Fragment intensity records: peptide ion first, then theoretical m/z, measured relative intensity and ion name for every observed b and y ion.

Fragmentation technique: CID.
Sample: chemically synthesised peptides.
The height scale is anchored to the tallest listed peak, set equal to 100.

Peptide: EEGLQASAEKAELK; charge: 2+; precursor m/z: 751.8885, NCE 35
260.197 Th / 24 [y2]; 316.114 Th / 6 [b3]; 389.239 Th / 6 [y3]; 460.277 Th / 15 [y4]; 537.793 Th / 9 [y10^2]; 557.257 Th / 3 [b5]; 588.372 Th / 39 [y5]; 594.335 Th / 9 [y11^2];
622.846 Th / 82 [y12^2]; 628.294 Th / 6 [b6]; 678.836 Th / 6 [b13^2]; 687.367 Th / 33 [y13^2]; 715.326 Th / 3 [b7]; 717.414 Th / 15 [y6]; 788.451 Th / 24 [y7]; 875.483 Th / 79 [y8];
915.405 Th / 6 [b9]; 946.520 Th / 100 [y9]; 1074.579 Th / 48 [y10]; 1114.537 Th / 6 [b11]; 1243.580 Th / 42 [b12]; 1244.684 Th / 27 [y12]; 1356.664 Th / 18 [b13]

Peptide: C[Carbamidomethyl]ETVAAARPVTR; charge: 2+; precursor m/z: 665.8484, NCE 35
276.167 Th / 7 [y2]; 290.081 Th / 10 [b2]; 375.235 Th / 1 [y3]; 385.735 Th / 3 [y7^2]; 391.128 Th / 16 [b3]; 421.254 Th / 3 [y8^2]; 470.788 Th / 7 [y9^2]; 472.288 Th / 100 [y4];
490.197 Th / 2 [b4]; 521.312 Th / 73 [y10^2]; 561.234 Th / 2 [b5]; 578.793 Th / 4 [b11^2]; 585.833 Th / 6 [y11^2]; 628.389 Th / 4 [y5]; 632.271 Th / 4 [b6]; 699.426 Th / 3 [y6];
703.308 Th / 2 [b7]; 770.463 Th / 4 [y7]; 841.500 Th / 36 [y8]; 859.409 Th / 34 [b8]; 940.569 Th / 1 [y9]; 1041.616 Th / 2 [y10]; 1055.530 Th / 7 [b10]; 1156.578 Th / 17 [b11]

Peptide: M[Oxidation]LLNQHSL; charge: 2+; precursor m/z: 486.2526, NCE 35
219.134 Th / 9 [y2]; 242.629 Th / 3 [y4^2]; 261.127 Th / 50 [b2]; 299.651 Th / 1 [y5^2]; 356.193 Th / 27 [y3]; 374.211 Th / 73 [b3]; 377.189 Th / 9 [b6^2]; 412.735 Th / 8 [y7^2];
420.705 Th / 48 [b7^2]; 598.294 Th / 99 [y5]; 616.312 Th / 11 [b5]; 711.378 Th / 100 [y6]; 753.371 Th / 11 [b6]; 824.462 Th / 4 [y7]; 840.403 Th / 2 [b7]

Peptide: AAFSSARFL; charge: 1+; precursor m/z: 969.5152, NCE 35
377.182 Th / 3 [b4]; 435.271 Th / 4 [y3]; 464.214 Th / 4 [b5]; 506.309 Th / 7 [y4]; 535.251 Th / 7 [b6]; 593.341 Th / 7 [y5]; 680.373 Th / 6 [y6]; 691.352 Th / 100 [b7];
827.441 Th / 6 [y7]; 838.421 Th / 38 [b8]; 898.478 Th / 3 [y8]

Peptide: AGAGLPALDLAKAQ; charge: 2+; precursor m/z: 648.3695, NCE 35
218.114 Th / 2 [y2]; 257.124 Th / 3 [b4]; 346.208 Th / 6 [y3]; 370.208 Th / 20 [b5]; 417.246 Th / 4 [y4]; 463.769 Th / 9 [y9^2]; 467.261 Th / 1 [b6]; 520.311 Th / 3 [y10^2];
530.330 Th / 5 [y5]; 538.298 Th / 5 [b7]; 548.822 Th / 2 [y11^2]; 575.335 Th / 3 [b13^2]; 584.340 Th / 6 [y12^2]; 612.851 Th / 1 [y13^2]; 758.441 Th / 4 [y7]; 766.409 Th / 3 [b9];
829.478 Th / 2 [y8]; 879.493 Th / 3 [b10]; 926.531 Th / 100 [y9]; 950.531 Th / 7 [b11]; 1039.615 Th / 1 [y10]; 1078.625 Th / 6 [b12]; 1149.663 Th / 8 [b13]

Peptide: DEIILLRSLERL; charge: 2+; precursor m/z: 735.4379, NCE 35
245.077 Th / 15 [b2]; 288.203 Th / 11 [y2]; 358.161 Th / 19 [b3]; 471.245 Th / 11 [b4]; 500.319 Th / 4 [y8^2]; 556.861 Th / 37 [y9^2]; 584.329 Th / 4 [b5]; 613.403 Th / 100 [y10^2];
617.362 Th / 15 [y5]; 669.891 Th / 33 [b11^2]; 677.924 Th / 89 [y11^2]; 853.514 Th / 7 [b7]; 940.546 Th / 4 [b8]; 1053.630 Th / 7 [b9]; 1182.673 Th / 30 [b10]

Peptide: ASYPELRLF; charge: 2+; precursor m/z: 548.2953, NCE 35
166.086 Th / 4 [y1]; 279.170 Th / 5 [y2]; 322.140 Th / 7 [b3]; 387.729 Th / 46 [y6^2]; 409.214 Th / 2 [b7^2]; 419.193 Th / 2 [b4]; 435.271 Th / 8 [y3]; 465.756 Th / 13 [b8^2];
469.261 Th / 74 [y7^2]; 512.777 Th / 2 [y8^2]; 661.319 Th / 3 [b6]; 677.398 Th / 4 [y5]; 774.451 Th / 100 [y6]; 817.420 Th / 6 [b7]; 930.504 Th / 11 [b8]; 937.514 Th / 4 [y7]

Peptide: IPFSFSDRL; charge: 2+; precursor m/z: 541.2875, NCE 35
211.144 Th / 4 [b2]; 288.203 Th / 3 [y2]; 358.213 Th / 3 [b3]; 403.230 Th / 1 [y3]; 436.219 Th / 5 [y7^2]; 445.245 Th / 2 [b4]; 475.740 Th / 16 [b8^2]; 484.745 Th / 100 [y8^2];
490.262 Th / 7 [y4]; 592.313 Th / 1 [b5]; 637.330 Th / 10 [y5]; 724.362 Th / 18 [y6]; 794.372 Th / 2 [b7]; 871.431 Th / 19 [y7]; 968.484 Th / 6 [y8]

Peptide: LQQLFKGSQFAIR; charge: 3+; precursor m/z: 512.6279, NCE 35
242.150 Th / 21 [b2]; 359.240 Th / 3 [y3]; 370.208 Th / 6 [b3]; 451.758 Th / 1 [b8^2]; 453.761 Th / 5 [y8^2]; 483.293 Th / 4 [b4]; 506.309 Th / 9 [y4]; 527.296 Th / 16 [y9^2];
583.838 Th / 32 [y10^2]; 630.361 Th / 4 [b5]; 634.367 Th / 3 [y5]; 647.867 Th / 100 [y11^2]; 711.896 Th / 4 [y12^2]; 778.421 Th / 4 [y7]

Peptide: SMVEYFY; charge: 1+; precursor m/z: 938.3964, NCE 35
329.150 Th / 1 [y2]; 447.191 Th / 4 [b4]; 492.213 Th / 5 [y3]; 610.254 Th / 28 [b5]; 621.255 Th / 5 [y4]; 720.324 Th / 6 [y5]; 757.323 Th / 100 [b6]

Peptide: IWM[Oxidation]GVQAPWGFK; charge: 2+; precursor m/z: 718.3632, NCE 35
294.181 Th / 4 [y2]; 300.171 Th / 21 [b2]; 351.203 Th / 8 [y3]; 417.219 Th / 2 [y7^2]; 447.206 Th / 17 [b3]; 504.228 Th / 8 [b4]; 537.282 Th / 5 [y4]; 568.781 Th / 52 [y10^2];
603.296 Th / 56 [b5]; 634.335 Th / 80 [y5]; 661.821 Th / 51 [y11^2]; 705.372 Th / 71 [y6]; 731.354 Th / 22 [b6]; 802.392 Th / 48 [b7]; 833.430 Th / 95 [y7]; 899.444 Th / 3 [b8];
932.499 Th / 12 [y8]; 989.520 Th / 100 [y9]; 1085.524 Th / 12 [b9]; 1136.556 Th / 76 [y10]; 1142.545 Th / 5 [b10]; 1289.614 Th / 14 [b11]

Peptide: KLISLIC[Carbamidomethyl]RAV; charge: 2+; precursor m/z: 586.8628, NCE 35
242.186 Th / 8 [b2]; 345.224 Th / 6 [y3]; 355.270 Th / 15 [b3]; 409.731 Th / 2 [y7^2]; 414.754 Th / 2 [b7^2]; 442.302 Th / 8 [b4]; 466.273 Th / 2 [y8^2]; 492.805 Th / 14 [b8^2];
505.255 Th / 38 [y4]; 522.815 Th / 2 [y9^2]; 528.323 Th / 52 [b9^2]; 555.386 Th / 24 [b5]; 618.339 Th / 57 [y5]; 668.471 Th / 16 [b6]; 731.423 Th / 30 [y6]; 818.455 Th / 100 [y7];
828.501 Th / 5 [b7]; 931.539 Th / 93 [y8]; 1044.623 Th / 50 [y9]; 1055.639 Th / 2 [b9]